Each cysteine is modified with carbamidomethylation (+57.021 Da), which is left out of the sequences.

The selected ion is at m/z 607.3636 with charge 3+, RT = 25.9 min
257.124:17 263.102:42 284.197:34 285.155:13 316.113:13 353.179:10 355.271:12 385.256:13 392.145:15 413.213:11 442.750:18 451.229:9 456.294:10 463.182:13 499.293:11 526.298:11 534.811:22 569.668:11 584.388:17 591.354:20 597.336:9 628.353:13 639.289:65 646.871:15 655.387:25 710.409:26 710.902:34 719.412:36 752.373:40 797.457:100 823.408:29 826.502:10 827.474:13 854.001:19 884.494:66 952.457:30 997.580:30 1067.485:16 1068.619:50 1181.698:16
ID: ILGVQQIAIGGADKAPLR, probability 99%
Monoisotopic mass: 1819.0680 Da | Precursor mass error: +0.6 ppm | Intensity explained: 66% | Backbone bonds with an ion: 13 of 17 | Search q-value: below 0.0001 | Measured neutral mass: 1819.069 Da
Peaks accounted for: internal-QQ at 257.124; b3 at 284.197; internal-GVQ at 285.155; y3 at 385.256; internal-GVQQ at 413.213; y9^2 at 442.750; y4 at 456.294; y10^2 at 499.293; y11-NH3^2 at 526.298; y11^2 at 534.811; y17^3 at 569.668; y5 at 584.388; y12^2 at 591.354; y13-NH3^2 at 646.871; y13^2 at 655.387; y14-H2O^2 at 710.409; y14-NH3^2 at 710.902; y14^2 at 719.412; y16^2 at 797.457; y8 at 827.474; y17^2 at 854.001; y9 at 884.494; y10 at 997.580; y11 at 1068.619; y12 at 1181.698
Likely co-fragmented peptide: FDEALGMFER (2+, m/z 607.78): b2 at 263.102; b3 at 392.145; y3 at 451.229; b4 at 463.182; y5 at 639.289; y6 at 752.373; y7 at 823.408; y8 at 952.457; y9 at 1067.485

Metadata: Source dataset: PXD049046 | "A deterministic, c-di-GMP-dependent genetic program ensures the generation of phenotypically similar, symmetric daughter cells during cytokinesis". organism=Myxococcus xanthus. The sample: material: cells; treatment: biotin 100 µM and cephalexin 35 µg/ml; time: 4 h; medium: 1% CTT liquid medium; extract: streptavidin enrichment of biotinylated proteins, on-bead tryptic digest. Proteolysis: trypsin. Mass spectrometer: Orbitrap Exploris 480. Fragmentation method: HCD.